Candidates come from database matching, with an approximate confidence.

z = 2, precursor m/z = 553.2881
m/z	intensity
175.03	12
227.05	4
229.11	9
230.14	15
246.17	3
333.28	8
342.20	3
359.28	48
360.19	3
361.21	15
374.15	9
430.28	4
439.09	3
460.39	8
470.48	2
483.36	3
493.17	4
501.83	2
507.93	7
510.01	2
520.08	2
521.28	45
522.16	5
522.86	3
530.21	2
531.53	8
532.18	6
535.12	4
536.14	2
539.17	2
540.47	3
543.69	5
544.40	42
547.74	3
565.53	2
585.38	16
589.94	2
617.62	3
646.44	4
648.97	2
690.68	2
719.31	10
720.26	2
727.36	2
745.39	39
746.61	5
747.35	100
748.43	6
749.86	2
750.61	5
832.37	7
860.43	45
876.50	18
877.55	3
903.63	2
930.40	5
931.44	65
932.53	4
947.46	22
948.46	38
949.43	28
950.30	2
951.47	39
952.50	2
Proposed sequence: (tmt)-MC(cam)PEIAR (0.95)
Modified residues: a TMT 6/10/11-plex tag on the N-terminus and carbamidomethylation on C2 | Formula: C43[13C]4H81N12[15N]O13S2 | Matched intensity: 62% | Backbone bonds with an ion: 5 of 6 | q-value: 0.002 | From protein: NFX1-type zinc finger-containing protein 1 (ZNFX1, Q9P2E3) | Residues: 1075-1081 | Species: Homo sapiens | Precursor neutral mass: 1104.562 Da | Stretches of unproven order: P3-E4
Identified fragments: 175.03 (y1) | 246.17 (y2) | 359.28 (y3) | 585.38 (y5) | 745.39 (y6) | 361.21 (b1) | 521.28 (b2) | 747.35 (b4) | 860.43 (b5) | 931.44 (b6) | 229.11 (y2-NH3) | 342.20 (y3-NH3) | 727.36 (y6-H2O) | 333.28 (a1) | 493.17 (a2) | 719.31 (a4) | 544.40 (parent-H2O++) | 360.19 (y3 13C) | 522.16 (b2 13C) | 748.43 (b4 13C) | 932.53 (b6 13C)

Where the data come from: Organism(s): Homo sapiens. Recorded for this sample: fraction: 18. Enzymatic digestion was performed using trypsin. The instrument in this experiment was Orbitrap Fusion Lumos; ions were fragmented by CID. Fragments were measured at unit resolution, so match them within 0.5 m/z.